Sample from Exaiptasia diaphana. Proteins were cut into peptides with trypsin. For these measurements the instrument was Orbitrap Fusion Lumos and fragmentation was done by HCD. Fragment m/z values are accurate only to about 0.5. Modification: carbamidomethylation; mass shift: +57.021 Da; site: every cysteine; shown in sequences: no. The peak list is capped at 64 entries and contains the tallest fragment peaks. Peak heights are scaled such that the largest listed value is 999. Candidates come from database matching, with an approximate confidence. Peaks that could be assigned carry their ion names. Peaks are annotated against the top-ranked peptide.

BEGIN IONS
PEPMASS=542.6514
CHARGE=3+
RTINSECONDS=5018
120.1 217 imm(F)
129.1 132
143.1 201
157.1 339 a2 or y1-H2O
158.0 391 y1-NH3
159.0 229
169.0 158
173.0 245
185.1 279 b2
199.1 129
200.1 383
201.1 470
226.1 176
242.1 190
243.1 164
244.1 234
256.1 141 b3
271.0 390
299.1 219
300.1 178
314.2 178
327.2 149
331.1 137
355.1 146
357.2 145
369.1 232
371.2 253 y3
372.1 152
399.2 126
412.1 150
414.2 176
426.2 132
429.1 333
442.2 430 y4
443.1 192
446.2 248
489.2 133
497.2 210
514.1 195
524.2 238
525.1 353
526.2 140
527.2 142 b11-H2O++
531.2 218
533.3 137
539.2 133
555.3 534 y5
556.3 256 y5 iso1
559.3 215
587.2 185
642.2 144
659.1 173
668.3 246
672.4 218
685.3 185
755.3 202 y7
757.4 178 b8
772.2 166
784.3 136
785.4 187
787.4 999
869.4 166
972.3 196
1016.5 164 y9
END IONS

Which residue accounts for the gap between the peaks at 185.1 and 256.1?
It works out to 71.0, which fits alanine (A) (residue mass 71.0).

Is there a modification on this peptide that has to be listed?
Nope.

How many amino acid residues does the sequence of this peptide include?
16 amino acid residues.

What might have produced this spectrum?
AIASPAVFNSLLAPVR [near certain]

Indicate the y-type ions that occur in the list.
y3, y4, y5, y7 and y9.

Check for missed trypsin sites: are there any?
No missed sites.